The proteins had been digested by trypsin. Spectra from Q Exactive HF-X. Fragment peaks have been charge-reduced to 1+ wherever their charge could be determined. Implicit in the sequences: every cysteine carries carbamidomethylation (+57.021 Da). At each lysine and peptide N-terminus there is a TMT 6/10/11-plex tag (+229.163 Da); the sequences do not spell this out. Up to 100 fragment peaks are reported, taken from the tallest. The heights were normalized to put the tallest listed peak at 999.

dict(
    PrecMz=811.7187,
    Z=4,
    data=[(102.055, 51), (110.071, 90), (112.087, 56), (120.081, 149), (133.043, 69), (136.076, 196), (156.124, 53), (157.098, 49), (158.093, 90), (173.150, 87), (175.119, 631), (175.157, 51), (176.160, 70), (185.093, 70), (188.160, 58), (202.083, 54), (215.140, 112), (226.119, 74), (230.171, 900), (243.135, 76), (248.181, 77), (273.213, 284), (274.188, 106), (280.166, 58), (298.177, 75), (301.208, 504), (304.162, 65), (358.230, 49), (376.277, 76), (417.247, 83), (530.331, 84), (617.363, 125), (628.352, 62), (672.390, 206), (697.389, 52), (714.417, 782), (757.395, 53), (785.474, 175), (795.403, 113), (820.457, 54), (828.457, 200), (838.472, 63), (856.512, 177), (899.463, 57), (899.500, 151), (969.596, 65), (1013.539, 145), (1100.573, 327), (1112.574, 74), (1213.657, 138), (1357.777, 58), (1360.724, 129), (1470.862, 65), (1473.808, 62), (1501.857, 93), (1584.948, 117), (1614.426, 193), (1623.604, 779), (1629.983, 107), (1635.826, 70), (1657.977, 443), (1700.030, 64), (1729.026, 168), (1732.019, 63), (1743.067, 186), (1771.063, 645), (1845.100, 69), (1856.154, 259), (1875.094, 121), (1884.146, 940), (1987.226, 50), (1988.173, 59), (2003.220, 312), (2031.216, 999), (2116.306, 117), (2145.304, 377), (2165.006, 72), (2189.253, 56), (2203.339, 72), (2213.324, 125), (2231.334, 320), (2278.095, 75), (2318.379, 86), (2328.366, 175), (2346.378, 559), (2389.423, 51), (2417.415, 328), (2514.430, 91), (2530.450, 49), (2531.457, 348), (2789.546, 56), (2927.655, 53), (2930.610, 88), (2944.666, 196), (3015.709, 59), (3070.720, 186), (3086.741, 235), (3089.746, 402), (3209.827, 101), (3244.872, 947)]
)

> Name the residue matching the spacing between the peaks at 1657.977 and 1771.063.
The observed gap, 113.086, agrees with the residue mass of leucine or isoleucine (L/I), 113.084.

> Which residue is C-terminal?
Arginine, i.e. R.

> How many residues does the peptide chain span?
23 amino acid residues.

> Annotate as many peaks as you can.
2031.216 [b12]; 1884.146 [b11]; 230.171 [cleaved tag]; 714.417 [y6]; 1771.063 [b10]; 175.119 [y1]; 301.208 [b1]; 1657.977 [b9]; 1100.573 [y10]; 2231.334 [b14]; 2003.220 [a12]; 273.213 [a1]; 1856.154 [a11]; 828.457 [y7]; 1743.067 [a10]; 2328.366 [b15-NH3]; 899.500 [y8]; 120.081 [immonium F]; 1013.539 [y9]; 1213.657 [y11]; 1360.724 [y12]; 2213.324 [b14-H2O]; 617.363 [y5]; 215.140 [internal EL-CO]; 1629.983 [a9]; 158.093 [y1-NH3]; 530.331 [y4]; 417.247 [y3]; 243.135 [internal EL]; 298.177 [internal PSL]; 2203.339 [a14]; 185.093 [internal PS]; 304.162 [y2]; 1470.862 [b21 2+]; 1473.808 [y13]; 628.352 [b4]; 280.166 [internal PSL-H2O]; 1357.777 [b19 2+]; 112.087 [immonium R-NH3]; 202.083 [internal SN]; 757.395 [b5]; 697.389 [y6-NH3]; 102.055 [immonium E]; 2530.450 [b17]; 157.098 [internal PS-CO]

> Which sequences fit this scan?
APTEEGKKELLFLSNANPSLLER (prob. 0.99)

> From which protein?
Small ribosomal subunit protein mS29 (DAP3, P51398), residues 371 to 393.

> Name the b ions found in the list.
b1, b4, b5, b9, b10, b11, b12, b14, b17, b19 and b21.